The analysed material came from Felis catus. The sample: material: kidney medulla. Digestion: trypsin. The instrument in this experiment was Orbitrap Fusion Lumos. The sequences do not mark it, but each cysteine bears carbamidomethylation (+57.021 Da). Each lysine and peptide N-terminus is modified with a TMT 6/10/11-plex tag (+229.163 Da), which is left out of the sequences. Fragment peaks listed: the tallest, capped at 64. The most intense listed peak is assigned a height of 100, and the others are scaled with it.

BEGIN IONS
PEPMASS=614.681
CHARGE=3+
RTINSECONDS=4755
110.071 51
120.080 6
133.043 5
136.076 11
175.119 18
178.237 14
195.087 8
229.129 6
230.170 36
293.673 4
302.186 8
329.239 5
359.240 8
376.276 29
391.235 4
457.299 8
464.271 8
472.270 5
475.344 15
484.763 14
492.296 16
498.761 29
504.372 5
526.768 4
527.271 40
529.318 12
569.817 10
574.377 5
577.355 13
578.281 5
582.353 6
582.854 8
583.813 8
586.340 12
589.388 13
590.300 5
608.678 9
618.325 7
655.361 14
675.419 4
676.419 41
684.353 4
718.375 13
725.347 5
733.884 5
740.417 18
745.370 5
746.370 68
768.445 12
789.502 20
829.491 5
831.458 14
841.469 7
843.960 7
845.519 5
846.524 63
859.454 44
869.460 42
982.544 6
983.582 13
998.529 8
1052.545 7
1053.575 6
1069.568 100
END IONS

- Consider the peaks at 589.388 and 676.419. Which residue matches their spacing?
  Subtraction gives 87.031, which matches the residue mass of serine (S) (87.032).

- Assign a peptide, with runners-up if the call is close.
  DLAGCIHGLSNVK [0.99]

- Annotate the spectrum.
  Imm-H = 110.071, Imm-C(cam) = 133.043, int. HG = 195.087, tag ion = 230.170, y1 = 376.276, y2 = 475.344, y7(2+) = 492.296, b7(2+) = 498.761, b8(2+) = 527.271, b3 = 529.318, b9(2+) = 583.813, b4 = 586.340, y3 = 589.388, precursor-H2O(3+) = 608.678, b10-H2O(2+) = 618.325, y4 = 676.419, b11(2+) = 684.353, a5 = 718.375, b12(2+) = 733.884, y12-H2O(2+) = 740.417, b5 = 746.370, y5 = 789.502, y6-NH3 = 829.491, a6 = 831.458, y6 = 846.524, b6 = 859.454, y7 = 983.582

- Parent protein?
  Isocitrate dehydrogenase [NADP] (IDH2, A0ABI7YM89), residues 414 to 426.